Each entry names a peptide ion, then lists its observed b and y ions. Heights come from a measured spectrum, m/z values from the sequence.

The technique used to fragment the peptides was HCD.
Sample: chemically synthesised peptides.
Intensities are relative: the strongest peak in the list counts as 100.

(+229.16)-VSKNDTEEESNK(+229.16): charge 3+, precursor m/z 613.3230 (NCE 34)
577.351   100.0 <y3>,
706.393   60.9 <y4>,
490.319   56.5 <y2>,
835.436   47.8 <y5>,
376.276   39.1 <y1>,
773.435   26.1 <b5>,
964.478   17.4 <y6>,
387.221   13.0 <b5^2>,
437.745   13.0 <b6^2>,
502.267   13.0 <b7^2>,
566.788   13.0 <b8^2>,
1003.526   13.0 <b7>,
544.366   8.7 <b3>,
631.309   8.7 <b9^2>,
658.409   8.7 <b4>,
874.483   8.7 <b6>,
289.179   4.3 <y3^2>

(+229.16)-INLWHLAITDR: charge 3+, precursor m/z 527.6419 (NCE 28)
447.263   100.0 <b5^2>,
575.315   87.0 <y5>,
688.399   69.0 <y6>,
756.461   50.0 <b4>,
570.381   44.0 <b3>,
503.805   39.0 <b6^2>,
413.233   38.0 <y7^2>,
504.278   28.0 <y4>,
539.324   26.0 <b7^2>,
175.119   19.0 <y1>,
825.458   19.0 <y7>,
703.903   11.0 <b10^2>,
457.297   9.0 <b2>,
391.194   8.0 <y3>,
595.866   5.0 <b8^2>,
893.519   4.0 <b5>,
506.272   3.0 <y8^2>,
343.254   2.0 <b1>,
290.146   1.0 <y2>,
1011.537   1.0 <y8>

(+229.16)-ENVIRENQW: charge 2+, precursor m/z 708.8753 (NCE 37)
572.324   100.0 <b3>,
685.408   60.0 <b4>,
1058.538   49.0 <y8>,
473.256   44.0 <b2>,
359.213   27.0 <b1>,
542.801   21.0 <b7^2>,
606.830   20.0 <b8^2>,
421.258   15.0 <b5^2>,
845.426   15.0 <y6>,
944.495   14.0 <y7>,
732.342   12.0 <y5>,
205.097   8.0 <y1>,
485.780   8.0 <b6^2>,
1084.595   8.0 <b7>,
970.552   4.0 <b6>,
333.156   3.0 <y2>,
447.199   2.0 <y3>,
841.509   2.0 <b5>

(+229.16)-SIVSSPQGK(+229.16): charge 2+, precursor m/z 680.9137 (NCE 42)
317.202   100.0 <b1>,
376.276   97.0 <y1>,
658.409   96.0 <y4>,
430.286   90.0 <b2>,
433.297   70.0 <y2>,
529.355   54.0 <b3>,
616.387   42.0 <b4>,
832.473   39.0 <y6>,
745.441   33.0 <y5>,
703.419   32.0 <b5>,
931.541   19.0 <y7>,
561.356   12.0 <y3>

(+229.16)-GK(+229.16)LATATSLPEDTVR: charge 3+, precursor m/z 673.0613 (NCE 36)
594.871   100.0 <b8^2>,
716.357   79.0 <y6>,
375.235   77.0 <y3>,
651.413   57.0 <b9^2>,
551.355   53.0 <b7^2>,
175.119   46.0 <y1>,
414.789   44.0 <b4^2>,
465.313   40.0 <b5^2>,
500.831   37.0 <b6^2>,
821.974   35.0 <b12^2>,
490.262   26.0 <y4>,
1017.521   25.0 <y9>,
916.473   24.0 <y8>,
1189.606   23.0 <y11>,
1088.558   21.0 <y10>,
379.270   18.0 <b3^2>,
1260.643   15.0 <y12>,
764.461   12.0 <b11^2>,
829.441   12.0 <y7>,
922.032   11.0 <b14^2>,
322.728   10.0 <b2^2>,
1301.819   10.0 <b9>,
358.682   9.0 <y6^2>,
1188.735   9.0 <b8>,
1373.727   8.0 <y13>,
872.498   7.0 <b13^2>,
274.187   6.0 <y2>,
619.305   6.0 <y5>,
828.571   5.0 <b4>,
1101.703   5.0 <b7>,
757.534   4.0 <b3>,
865.996   4.0 <y14^2>,
929.618   4.0 <b5>,
287.192   3.0 <b1>,
644.450   3.0 <b2>,
699.940   1.0 <b10^2>

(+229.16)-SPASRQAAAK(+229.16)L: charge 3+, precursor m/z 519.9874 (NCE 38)
621.380   100.0 <y10^2>,
364.716   98.0 <b5^2>,
317.202   80.0 <b1>,
631.434   72.0 <y4>,
485.292   69.0 <b3>,
560.397   68.0 <y3>,
489.360   46.0 <y2>,
572.324   36.0 <b4>,
830.530   34.0 <y6>,
428.746   17.0 <b6^2>,
499.783   11.0 <b8^2>,
535.301   10.0 <b9^2>,
464.264   7.0 <b7^2>,
493.819   6.0 <y7^2>,
728.425   6.0 <b5>,
132.102   5.0 <y1>,
537.335   5.0 <y8^2>,
572.854   4.0 <y9^2>,
1069.595   3.0 <b9>,
414.255   2.0 <b2>

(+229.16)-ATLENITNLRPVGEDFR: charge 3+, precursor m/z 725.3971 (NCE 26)
322.187   100.0 <y2>,
927.002   87.0 <b15^2>,
678.396   6.0 <b10^2>,
175.119   3.0 <y1>,
819.400   3.0 <y7>,
869.488   3.0 <b14^2>,
301.207   2.0 <b1>,
437.214   2.0 <y3>,
644.382   2.0 <b4>,
758.425   2.0 <b5>,
765.905   2.0 <y13^2>,
1000.536   2.0 <b16^2>,
871.509   1.0 <b6>

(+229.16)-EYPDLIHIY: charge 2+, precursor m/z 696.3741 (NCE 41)
734.356   100.0 <b4>,
847.440   59.0 <b5>,
522.276   24.0 <b2>,
960.524   24.0 <b6>,
359.213   15.0 <b1>,
432.224   3.0 <y3>,
295.165   1.0 <y2>,
619.329   1.0 <b3>

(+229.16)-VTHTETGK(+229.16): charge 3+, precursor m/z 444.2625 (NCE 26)
534.345   100.0 <y3>,
433.297   52.0 <y2>,
399.221   48.0 <b5^2>,
334.700   46.0 <b4^2>,
284.176   42.0 <b3^2>,
567.345   35.0 <b3>,
663.387   34.0 <y4>,
764.435   15.0 <y5>,
376.276   13.0 <y1>,
430.286   13.0 <b2>,
449.745   10.0 <b6^2>,
267.676   3.0 <y3^2>

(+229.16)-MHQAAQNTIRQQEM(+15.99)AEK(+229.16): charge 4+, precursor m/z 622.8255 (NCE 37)
313.668   100.0 <b3^2>,
349.186   68.0 <b4^2>,
498.270   62.0 <b2>,
376.276   22.0 <y1>,
384.705   22.0 <b5^2>,
576.355   21.0 <y3>,
361.211   18.0 <b1>,
505.318   17.0 <y2>,
796.917   16.0 <y11^2>,
626.328   13.0 <b3>,
768.402   12.0 <b5>,
697.365   11.0 <b4>,
739.895   9.0 <y10^2>,
860.946   9.0 <y12^2>,
896.461   9.0 <b6>,
249.638   8.0 <b2^2>,
448.734   8.0 <b6^2>,
689.372   7.0 <y9^2>,
852.433   7.0 <y5>,
883.452   6.0 <b13^2>,
505.756   4.0 <b7^2>,
632.829   4.0 <y8^2>,
723.391   4.0 <y4>,
818.931   4.0 <b12^2>,
690.872   3.0 <b10^2>,
931.983   3.0 <y14^2>,
556.279   2.0 <b8^2>,
589.304   2.0 <b13^3>,
754.901   2.0 <b11^2>,
546.289   1.0 <b12^3>,
574.300   1.0 <y12^3>

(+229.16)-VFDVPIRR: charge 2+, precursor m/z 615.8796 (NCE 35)
591.334   100.0 <b3>,
175.119   90.0 <y1>,
690.402   35.0 <b4>,
640.425   25.0 <y5>,
329.239   23.0 <b1>,
1056.640   19.0 <b7>,
476.307   9.0 <b2>,
900.539   8.0 <b6>,
902.521   8.0 <y7>,
528.824   7.0 <b7^2>,
541.357   5.0 <y4>,
787.455   5.0 <b5>,
320.716   3.0 <y5^2>,
271.182   2.0 <y4^2>,
755.452   2.0 <y6>,
331.220   1.0 <y2>

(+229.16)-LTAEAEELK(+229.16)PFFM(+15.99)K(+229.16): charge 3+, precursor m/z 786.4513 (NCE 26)
722.427   100.0 <b9^2>,
914.501   30.0 <y5>,
692.925   16.0 <y7^2>,
1008.050   12.0 <y13^2>,
343.254   10.0 <b1>,
757.446   10.0 <y8^2>,
844.461   10.0 <b6>,
857.486   9.0 <y10^2>,
636.383   6.0 <y6^2>,
644.382   6.0 <b4>,
973.504   6.0 <b7>,
457.754   5.0 <y5^2>,
376.276   4.0 <y1>,
957.526   4.0 <y12^2>,
444.302   3.0 <b2>,
918.021   3.0 <b12^2>,
922.007   3.0 <y11^2>,
1086.588   3.0 <b8>,
515.339   2.0 <b3>,
523.311   2.0 <y2>,
670.380   2.0 <y3>,
715.419   2.0 <b5>,
770.953   2.0 <b10^2>,
821.968   2.0 <y9^2>,
1443.846   2.0 <b9>,
817.448   1.0 <y4>,
991.539   1.0 <b13^2>